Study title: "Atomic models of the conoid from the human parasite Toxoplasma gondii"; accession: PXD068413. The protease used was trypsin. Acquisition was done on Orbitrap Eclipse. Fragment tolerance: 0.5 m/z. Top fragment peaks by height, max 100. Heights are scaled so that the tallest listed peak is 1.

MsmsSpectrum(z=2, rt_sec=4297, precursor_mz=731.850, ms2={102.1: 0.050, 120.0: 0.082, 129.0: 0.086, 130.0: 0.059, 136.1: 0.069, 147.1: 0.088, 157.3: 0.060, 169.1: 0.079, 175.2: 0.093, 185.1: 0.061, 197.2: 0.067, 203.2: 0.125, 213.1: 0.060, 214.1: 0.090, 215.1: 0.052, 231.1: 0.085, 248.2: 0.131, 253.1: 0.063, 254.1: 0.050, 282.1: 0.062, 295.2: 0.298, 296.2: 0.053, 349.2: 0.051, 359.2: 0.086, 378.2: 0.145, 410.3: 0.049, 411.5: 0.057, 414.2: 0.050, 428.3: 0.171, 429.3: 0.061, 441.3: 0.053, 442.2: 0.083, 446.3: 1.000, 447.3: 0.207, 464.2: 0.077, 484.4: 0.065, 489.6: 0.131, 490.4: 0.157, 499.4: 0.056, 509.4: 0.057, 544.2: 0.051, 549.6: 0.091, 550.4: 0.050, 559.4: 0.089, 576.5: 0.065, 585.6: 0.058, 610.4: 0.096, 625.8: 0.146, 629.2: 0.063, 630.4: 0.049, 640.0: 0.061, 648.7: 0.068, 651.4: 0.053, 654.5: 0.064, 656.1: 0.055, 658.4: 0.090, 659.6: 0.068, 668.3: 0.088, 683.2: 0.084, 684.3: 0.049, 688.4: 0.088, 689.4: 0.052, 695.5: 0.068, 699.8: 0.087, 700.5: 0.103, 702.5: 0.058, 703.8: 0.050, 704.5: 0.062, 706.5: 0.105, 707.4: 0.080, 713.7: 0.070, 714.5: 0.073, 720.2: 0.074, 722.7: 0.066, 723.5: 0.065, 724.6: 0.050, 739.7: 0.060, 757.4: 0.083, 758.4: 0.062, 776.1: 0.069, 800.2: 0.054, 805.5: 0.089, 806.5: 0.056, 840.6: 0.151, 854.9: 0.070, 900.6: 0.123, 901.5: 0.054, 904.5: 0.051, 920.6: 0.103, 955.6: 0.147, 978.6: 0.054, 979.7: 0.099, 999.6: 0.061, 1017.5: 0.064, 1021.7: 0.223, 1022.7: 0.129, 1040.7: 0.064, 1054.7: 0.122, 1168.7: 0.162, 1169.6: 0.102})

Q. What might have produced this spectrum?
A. M[Oxidation]M[Oxidation]FTDVFIPTTK, 0.99

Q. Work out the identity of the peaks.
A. 147.1: y_1, 248.2: y_2, 349.2: y_3, 446.3: y_4, 559.4: y_5, 706.5: y_6, 805.5: y_7, 920.6: y_8, 1021.7: y_9, 1168.7: y_10, 295.2: b_2, 442.2: b_3, 757.4: b_6, 904.5: b_7, 1017.5: b_8, 231.1: y_2-17, 428.3: y_4-18, 414.2: a_3, 658.4: b_5 or y_11(2+), 447.3: y_4 isotope, 806.5: y_7 isotope, 1022.7: y_9 isotope, 1169.6: y_10 isotope

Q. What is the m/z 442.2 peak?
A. m/z 442.2 represents b_3, namely the first 3 residues (MMF), charge 1+.

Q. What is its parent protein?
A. Uncharacterized protein (TGME49_282180, A0A125YV77), residues 299 to 310.